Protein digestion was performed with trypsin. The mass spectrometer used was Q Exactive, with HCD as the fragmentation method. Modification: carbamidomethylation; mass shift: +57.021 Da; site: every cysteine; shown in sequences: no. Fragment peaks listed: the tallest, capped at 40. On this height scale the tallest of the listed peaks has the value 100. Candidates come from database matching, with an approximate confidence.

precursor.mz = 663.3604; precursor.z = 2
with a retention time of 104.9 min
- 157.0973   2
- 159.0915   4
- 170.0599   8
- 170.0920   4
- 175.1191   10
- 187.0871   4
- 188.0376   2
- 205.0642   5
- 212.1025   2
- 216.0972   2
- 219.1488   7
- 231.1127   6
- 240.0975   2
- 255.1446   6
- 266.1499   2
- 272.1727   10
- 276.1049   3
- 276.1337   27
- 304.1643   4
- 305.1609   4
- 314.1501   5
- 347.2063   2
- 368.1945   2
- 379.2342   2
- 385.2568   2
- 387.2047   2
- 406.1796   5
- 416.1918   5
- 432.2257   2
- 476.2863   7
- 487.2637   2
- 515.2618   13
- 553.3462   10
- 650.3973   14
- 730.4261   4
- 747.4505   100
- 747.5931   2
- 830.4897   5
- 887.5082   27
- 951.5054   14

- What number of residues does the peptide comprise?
  Peptide length = 13 residues.

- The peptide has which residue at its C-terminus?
  R (arginine).

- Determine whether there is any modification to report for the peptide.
  Yes, as follows: oxidation on M6.

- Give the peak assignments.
  175.1191 y(1) +R, 272.1727 y(2) +P, 385.2568 y(3) +L, 553.3462 y(5) +PA, 650.3973 y(6) +P, 747.4505 y(7) +P, 951.5054 y(9) +GM[+15.9949], 276.1337 b(3) +AGF, 432.2257 b(5) +VG, 255.1446 y(2)-NH3, 730.4261 y(7)-NH3, 830.4897 y(8)-CH4SO, 887.5082 y(9)-CH4SO, 515.2618 b(6)-CH4SO, 157.0973 int VG, 205.0642 int GM[+15.9949], 266.1499 int PPA, 304.1643 int GFV, 379.2342 int PPAL, 476.2863 int PPPAL

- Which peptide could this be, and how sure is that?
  {"AGFVGM[+15.9949]PPPALPR": "99%"}

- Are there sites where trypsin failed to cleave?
  No site was missed.

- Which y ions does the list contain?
  y1, y2, y3, y5, y6, y7 and y9.

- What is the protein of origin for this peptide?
  Rho guanine nucleotide exchange factor 2 (Arhgef2, Q60875), residues 627 to 639.

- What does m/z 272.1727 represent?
  The peak at m/z 272.1727 is y(2): the last 2 residues (PR), charge 1+.